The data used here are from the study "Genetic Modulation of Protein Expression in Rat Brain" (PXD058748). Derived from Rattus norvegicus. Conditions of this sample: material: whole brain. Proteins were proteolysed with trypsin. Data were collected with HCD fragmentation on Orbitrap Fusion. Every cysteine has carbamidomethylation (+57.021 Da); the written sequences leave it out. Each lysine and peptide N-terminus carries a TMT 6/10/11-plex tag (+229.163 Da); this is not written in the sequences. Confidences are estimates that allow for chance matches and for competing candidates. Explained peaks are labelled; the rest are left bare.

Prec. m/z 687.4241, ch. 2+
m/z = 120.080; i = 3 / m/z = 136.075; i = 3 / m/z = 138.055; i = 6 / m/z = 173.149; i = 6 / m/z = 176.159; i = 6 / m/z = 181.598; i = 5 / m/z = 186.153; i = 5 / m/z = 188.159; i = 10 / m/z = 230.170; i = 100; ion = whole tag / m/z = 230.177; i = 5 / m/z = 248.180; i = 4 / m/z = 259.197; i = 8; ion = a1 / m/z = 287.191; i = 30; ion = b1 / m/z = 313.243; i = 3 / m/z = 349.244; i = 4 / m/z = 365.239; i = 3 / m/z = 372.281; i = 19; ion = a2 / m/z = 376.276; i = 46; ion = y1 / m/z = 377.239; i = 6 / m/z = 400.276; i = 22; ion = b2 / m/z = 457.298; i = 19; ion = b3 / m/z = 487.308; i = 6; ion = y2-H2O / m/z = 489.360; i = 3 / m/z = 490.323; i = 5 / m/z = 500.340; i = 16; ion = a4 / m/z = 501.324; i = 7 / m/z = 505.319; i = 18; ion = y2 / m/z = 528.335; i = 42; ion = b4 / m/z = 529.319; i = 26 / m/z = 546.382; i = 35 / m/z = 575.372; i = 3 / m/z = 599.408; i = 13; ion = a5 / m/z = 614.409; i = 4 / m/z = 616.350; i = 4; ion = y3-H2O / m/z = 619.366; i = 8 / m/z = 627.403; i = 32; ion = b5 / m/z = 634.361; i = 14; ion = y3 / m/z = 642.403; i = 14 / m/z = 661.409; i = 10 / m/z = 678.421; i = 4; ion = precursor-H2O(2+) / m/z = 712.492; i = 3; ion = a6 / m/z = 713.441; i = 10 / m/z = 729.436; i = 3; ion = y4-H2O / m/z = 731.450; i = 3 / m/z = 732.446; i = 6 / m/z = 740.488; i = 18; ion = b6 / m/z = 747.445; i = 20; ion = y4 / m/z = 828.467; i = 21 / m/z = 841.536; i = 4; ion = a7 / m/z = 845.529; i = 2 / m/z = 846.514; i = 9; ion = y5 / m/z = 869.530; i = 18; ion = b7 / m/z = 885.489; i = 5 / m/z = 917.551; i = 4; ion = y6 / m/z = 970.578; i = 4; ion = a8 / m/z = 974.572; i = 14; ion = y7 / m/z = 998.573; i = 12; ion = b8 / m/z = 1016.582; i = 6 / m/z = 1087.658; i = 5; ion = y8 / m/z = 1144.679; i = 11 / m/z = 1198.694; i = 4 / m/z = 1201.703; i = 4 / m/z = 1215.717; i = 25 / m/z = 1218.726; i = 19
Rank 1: GLGAVLEEK, confident
Modifications: only the fixed ones; Calculated mass: 1372.8332 Da; Error: +0.4 ppm; Protein match: Tripartite motif-containing protein 46 (Trim46, A0A0G2JXN2); Species: Rattus norvegicus; Residues the ladder does not order: none